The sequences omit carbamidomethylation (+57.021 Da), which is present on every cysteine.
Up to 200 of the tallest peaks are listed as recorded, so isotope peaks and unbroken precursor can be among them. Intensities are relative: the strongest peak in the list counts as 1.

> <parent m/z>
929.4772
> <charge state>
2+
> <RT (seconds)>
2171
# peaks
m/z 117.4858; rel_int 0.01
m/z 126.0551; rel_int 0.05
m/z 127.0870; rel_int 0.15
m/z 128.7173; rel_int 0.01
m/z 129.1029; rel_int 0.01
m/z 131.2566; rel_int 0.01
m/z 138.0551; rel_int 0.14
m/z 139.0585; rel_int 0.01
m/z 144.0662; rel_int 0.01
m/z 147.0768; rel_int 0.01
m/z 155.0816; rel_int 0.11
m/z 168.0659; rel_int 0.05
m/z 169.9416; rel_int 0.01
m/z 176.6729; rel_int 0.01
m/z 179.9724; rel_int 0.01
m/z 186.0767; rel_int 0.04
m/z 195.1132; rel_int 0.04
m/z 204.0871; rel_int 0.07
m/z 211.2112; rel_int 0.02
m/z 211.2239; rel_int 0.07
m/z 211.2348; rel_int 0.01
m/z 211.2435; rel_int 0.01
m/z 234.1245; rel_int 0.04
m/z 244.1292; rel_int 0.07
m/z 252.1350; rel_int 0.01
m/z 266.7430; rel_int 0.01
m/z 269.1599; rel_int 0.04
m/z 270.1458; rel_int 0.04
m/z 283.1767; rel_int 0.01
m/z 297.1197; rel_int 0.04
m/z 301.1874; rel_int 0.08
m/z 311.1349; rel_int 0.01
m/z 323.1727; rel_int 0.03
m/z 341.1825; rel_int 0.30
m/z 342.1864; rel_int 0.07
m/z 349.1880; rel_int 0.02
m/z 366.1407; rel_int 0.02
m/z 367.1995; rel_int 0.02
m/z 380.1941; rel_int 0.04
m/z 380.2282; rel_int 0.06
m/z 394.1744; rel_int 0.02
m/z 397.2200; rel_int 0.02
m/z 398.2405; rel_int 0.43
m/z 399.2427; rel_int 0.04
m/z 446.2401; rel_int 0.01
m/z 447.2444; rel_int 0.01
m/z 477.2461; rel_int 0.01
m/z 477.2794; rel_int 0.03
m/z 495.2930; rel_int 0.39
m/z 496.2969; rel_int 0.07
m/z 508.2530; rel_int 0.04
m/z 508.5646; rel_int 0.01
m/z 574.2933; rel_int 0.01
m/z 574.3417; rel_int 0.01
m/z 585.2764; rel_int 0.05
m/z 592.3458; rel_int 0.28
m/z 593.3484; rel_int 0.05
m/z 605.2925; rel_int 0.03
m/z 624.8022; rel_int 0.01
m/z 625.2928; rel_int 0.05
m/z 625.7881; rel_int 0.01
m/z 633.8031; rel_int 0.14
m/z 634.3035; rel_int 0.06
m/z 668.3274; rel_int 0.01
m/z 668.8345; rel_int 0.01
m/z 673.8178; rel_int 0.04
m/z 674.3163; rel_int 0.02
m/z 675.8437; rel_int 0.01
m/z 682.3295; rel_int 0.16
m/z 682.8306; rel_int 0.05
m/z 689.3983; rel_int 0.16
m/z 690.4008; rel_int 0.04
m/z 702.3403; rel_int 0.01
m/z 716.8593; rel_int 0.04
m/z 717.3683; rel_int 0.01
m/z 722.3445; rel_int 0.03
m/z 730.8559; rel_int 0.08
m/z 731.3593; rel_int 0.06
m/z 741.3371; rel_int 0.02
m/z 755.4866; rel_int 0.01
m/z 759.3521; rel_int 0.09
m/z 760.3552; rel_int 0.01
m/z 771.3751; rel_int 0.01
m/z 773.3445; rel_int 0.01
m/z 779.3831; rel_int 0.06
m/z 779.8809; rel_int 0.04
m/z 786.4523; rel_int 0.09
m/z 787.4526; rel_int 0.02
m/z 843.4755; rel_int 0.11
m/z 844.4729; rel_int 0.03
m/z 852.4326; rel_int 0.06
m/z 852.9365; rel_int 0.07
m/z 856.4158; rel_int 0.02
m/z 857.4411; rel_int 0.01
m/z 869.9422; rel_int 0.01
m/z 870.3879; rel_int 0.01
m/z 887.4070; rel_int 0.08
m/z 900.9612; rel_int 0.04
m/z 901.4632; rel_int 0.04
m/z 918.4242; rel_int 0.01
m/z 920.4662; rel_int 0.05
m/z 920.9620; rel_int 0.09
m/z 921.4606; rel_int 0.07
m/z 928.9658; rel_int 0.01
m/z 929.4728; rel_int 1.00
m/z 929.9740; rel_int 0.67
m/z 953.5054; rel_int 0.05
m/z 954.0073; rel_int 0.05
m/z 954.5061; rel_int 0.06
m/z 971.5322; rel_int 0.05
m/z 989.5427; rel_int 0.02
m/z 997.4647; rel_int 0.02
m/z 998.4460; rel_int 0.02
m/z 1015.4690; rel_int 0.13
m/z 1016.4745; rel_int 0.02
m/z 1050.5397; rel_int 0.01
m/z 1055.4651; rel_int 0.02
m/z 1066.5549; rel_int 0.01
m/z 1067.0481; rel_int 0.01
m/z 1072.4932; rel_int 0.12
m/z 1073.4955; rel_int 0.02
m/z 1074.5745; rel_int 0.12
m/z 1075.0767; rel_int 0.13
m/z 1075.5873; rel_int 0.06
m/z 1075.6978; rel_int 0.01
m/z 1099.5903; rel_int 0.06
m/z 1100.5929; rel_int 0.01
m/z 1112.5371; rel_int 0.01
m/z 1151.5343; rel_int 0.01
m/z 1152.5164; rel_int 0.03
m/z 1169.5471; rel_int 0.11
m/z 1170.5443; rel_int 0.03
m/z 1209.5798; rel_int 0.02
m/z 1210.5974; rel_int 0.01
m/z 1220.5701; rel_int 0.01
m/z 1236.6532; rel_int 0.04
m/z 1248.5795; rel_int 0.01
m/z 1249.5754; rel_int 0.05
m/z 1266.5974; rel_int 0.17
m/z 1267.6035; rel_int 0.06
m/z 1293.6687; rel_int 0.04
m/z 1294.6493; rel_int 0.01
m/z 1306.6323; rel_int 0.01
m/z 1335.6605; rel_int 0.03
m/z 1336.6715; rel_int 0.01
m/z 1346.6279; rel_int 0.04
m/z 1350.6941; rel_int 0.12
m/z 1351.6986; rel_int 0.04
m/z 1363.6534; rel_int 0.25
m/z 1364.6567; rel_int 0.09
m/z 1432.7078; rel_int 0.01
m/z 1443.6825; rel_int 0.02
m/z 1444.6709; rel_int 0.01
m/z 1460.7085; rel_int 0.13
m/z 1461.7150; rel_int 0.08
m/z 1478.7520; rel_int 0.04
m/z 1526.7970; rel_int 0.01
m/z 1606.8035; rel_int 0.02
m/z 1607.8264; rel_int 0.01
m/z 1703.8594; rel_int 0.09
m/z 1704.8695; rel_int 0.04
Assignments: y(3)+ +PGK = 301.1874 | y(4)+ +P = 398.2405 | y(5)+ +P = 495.2930 | y(6)+ +P = 592.3458 | y(7)+ +P = 689.3983 | y(8)+ +P = 786.4523 | y(9)+ +G = 843.4755 | y(10)+ +Q = 971.5322 | y(11)+ +Q = 1099.5903 | y(12)+ +H = 1236.6532 | y(13)+ +G = 1293.6687 | y(14)+ +G = 1350.6941 | y(14)++ = 675.8437 | y(15)+ +Q = 1478.7520 | y(16)+ +Q = 1606.8035 | y(17)+ +P = 1703.8594 | y(17)++ = 852.4326 | y(18)++ +P = 900.9612 | b(2)+ +GP = 155.0816 | b(3)+ +P = 252.1350 | b(4)+ +Q = 380.1941 | b(5)+ +Q = 508.2530 | b(8)+ +GGH = 759.3521 | b(9)+ +Q = 887.4070 | b(10)+ +Q = 1015.4690 | b(11)+ +G = 1072.4932 | b(12)+ +P = 1169.5471 | b(12)++ = 585.2764 | b(13)+ +P = 1266.5974 | b(13)++ = 633.8031 | b(14)+ +P = 1363.6534 | b(14)++ = 682.3295 | b(15)+ +P = 1460.7085 | b(15)++ = 730.8559 | b(16)++ +P = 779.3831 | b(18)++ +PG = 856.4158 | y(1)-H2O+ = 129.1029 | y(3)-H2O+ = 283.1767 | y(4)-H2O+ = 380.2282 | b(3)-H2O+ = 234.1245 | b(8)-H2O+ = 741.3371 | b(9)-NH3+ = 870.3879 | b(10)-H2O+ = 997.4647 | b(10)-NH3+ = 998.4460 | b(11)-NH3+ = 1055.4651 | b(12)-H2O+ = 1151.5343 | b(12)-NH3+ = 1152.5164 | b(13)-H2O+ = 1248.5795 | b(13)-NH3+ = 1249.5754 | b(13)-H2O++ = 624.8022 | b(13)-NH3++ = 625.2928 | b(14)-NH3+ = 1346.6279 | b(14)-NH3++ = 673.8178 | b(15)-NH3+ = 1443.6825 | b(15)-NH3++ = 722.3445 | a(2)+ = 127.0870 | a(8)+ = 731.3593 | a(14)+ = 1335.6605 | a(15)+ = 1432.7078 | precursor-H2O++ = 920.4662 | precursor-NH3++ = 920.9620 | precursor++ = 929.4728 | int. PP = 195.1132 | int. PPQ = 323.1727 | int. GPPP = 349.1880 | int. PPPPG = 446.2401 | y(4)+ M+1 = 399.2427 | y(5)+ M+1 = 496.2969 | y(6)+ M+1 = 593.3484 | b(13)++ M+1 = 634.3035 | b(14)-NH3++ M+1 = 674.3163 | b(14)++ M+1 = 682.8306 | y(7)+ M+1 = 690.4008 | b(8)+ M+1 = 760.3552 | b(16)++ M+1 = 779.8809 | y(8)+ M+1 = 787.4526 | y(9)+ M+1 = 844.4729 | y(17)++ M+1 = 852.9365 | y(18)++ M+1 = 901.4632 | precursor-NH3++ M+1 = 921.4606 | precursor++ M+1 = 929.9740 | b(10)+ M+1 = 1016.4745 | b(11)+ M+1 = 1073.4955 | y(11)+ M+1 = 1100.5929 | b(12)+ M+1 = 1170.5443 | b(13)+ M+1 = 1267.6035 | a(14)+ M+1 = 1336.6715 | y(14)+ M+1 = 1351.6986 | b(14)+ M+1 = 1364.6567 | b(15)+ M+1 = 1461.7150 | y(17)+ M+1 = 1704.8695
Peptide: GPPQQGGHQQGPPPPPPGK
Estimated confidence: high, 99%
Alternatives: -
Chemical formula: C82H124N26O24
Precursor mass error: +6.3 ppm
Share of listed intensity explained: 78%
From protein: Salivary acidic proline-rich phosphoprotein 1/2 (PRH1, P02810)
Protein's organism: Homo sapiens
Order not fixed by the main ion series: P17-G18

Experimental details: The sample is from Homo sapiens. Sample conditions: material: stimulated saliva; extract: LysC and trypsin digest; method: nano-LC C18 reversed phase, Q Exactive HF, top12 DDA HCD. Fragmentation technique: HCD.